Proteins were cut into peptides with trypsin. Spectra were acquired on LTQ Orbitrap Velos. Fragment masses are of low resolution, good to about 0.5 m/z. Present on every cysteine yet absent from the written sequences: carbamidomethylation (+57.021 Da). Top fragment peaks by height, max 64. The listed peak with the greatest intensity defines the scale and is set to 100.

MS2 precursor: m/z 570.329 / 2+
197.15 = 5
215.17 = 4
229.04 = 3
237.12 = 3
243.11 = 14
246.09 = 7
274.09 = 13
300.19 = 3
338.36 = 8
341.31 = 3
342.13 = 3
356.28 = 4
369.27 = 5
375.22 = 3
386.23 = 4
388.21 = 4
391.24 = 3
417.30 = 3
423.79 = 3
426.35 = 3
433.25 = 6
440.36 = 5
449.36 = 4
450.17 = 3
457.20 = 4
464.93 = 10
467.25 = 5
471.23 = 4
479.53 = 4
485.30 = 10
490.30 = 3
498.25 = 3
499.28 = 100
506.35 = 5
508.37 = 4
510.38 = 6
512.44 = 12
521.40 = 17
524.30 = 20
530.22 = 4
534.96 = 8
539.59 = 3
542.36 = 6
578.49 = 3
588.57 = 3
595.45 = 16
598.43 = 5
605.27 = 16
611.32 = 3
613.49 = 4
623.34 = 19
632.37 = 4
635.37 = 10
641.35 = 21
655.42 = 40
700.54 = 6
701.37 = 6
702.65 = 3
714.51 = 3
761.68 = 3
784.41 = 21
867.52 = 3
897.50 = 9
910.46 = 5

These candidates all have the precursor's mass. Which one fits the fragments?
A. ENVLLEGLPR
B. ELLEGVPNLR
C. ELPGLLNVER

B: ELLEGVPNLR.

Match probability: 0.99
Peak annotations: 215.17 = a2 | 243.11 = b2 | 356.28 = b3 | 457.20 = a4 | 467.25 = b4-H2O | 485.30 = b4 | 499.28 = y4 | 524.30 = b5-H2O | 542.36 = b5 | 598.43 = y5 | 623.34 = b6-H2O | 641.35 = b6 | 655.42 = y6 | 784.41 = y7 | 897.50 = y8